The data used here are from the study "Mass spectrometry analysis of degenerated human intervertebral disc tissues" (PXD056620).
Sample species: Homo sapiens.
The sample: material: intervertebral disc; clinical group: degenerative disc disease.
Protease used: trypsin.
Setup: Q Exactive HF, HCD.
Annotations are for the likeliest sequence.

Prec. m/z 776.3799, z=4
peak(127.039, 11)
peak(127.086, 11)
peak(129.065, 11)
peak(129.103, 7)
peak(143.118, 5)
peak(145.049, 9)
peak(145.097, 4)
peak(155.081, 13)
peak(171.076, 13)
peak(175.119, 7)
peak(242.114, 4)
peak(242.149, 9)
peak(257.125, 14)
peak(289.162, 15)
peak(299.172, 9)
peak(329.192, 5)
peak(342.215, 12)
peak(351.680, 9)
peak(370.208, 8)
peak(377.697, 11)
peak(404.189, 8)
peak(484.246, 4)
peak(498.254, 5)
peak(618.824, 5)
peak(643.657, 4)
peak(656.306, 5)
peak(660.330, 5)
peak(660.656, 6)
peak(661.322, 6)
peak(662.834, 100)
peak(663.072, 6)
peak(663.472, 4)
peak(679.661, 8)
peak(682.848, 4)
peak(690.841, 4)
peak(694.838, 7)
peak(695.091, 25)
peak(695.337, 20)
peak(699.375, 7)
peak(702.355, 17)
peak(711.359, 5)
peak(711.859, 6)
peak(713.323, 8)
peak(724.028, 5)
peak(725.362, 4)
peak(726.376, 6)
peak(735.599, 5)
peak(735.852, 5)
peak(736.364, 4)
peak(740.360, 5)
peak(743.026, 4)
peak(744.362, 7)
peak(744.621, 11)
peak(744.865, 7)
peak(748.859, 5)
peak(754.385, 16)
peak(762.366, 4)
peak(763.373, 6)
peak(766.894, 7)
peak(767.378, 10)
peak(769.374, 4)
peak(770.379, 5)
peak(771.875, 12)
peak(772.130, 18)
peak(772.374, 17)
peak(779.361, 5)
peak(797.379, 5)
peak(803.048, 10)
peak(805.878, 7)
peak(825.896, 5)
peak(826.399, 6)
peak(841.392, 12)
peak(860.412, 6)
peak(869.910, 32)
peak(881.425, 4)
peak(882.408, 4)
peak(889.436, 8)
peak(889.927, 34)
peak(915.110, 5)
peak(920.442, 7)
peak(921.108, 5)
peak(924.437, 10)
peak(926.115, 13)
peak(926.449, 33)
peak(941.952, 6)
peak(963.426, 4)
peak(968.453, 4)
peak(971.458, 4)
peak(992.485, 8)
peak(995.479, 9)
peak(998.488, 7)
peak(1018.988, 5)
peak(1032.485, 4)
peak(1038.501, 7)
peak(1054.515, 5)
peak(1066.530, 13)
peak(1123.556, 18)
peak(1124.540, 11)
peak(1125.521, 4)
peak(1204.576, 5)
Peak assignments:
* 175.119 = y1
* 699.375 = y7
* 998.488 = y10
* 662.834 = y13++
* 748.859 = y15++
* 805.878 = y16++
* 841.392 = y17++
* 869.910 = y18++
* 660.656 = y20+++
* 1018.988 = y21++
* 679.661 = y21+++
* 1054.515 = y22++
* 744.362 = y31++++
* 129.065 = b2
* 242.114 = b3
* 882.408 = b10
* 995.479 = b11
* 498.254 = b11++
* 1066.530 = b12
* 1123.556 = b13
* 682.848 = b15++
* 711.359 = b16++
* 889.927 = b20++
* 797.379 = y16-NH3++
* 404.189 = b9-H2O++
* 771.875 = p-H2O++++
* 772.130 = p-NH3++++
* 242.149 = internal-GLA
* 299.172 = internal-GP(ox)K
* 370.208 = internal-AGP(ox)K
* 711.859 = b16++ 13C
* 772.374 = p-NH3++++ 13C
Call: GAP(ox)GERGPSGLAGP(ox)KGANGDP(ox)GRP(ox)GEP(ox)GLP(ox)GAR
Estimated confidence: doubtful, 35%
Observed mass: 3101.490 Da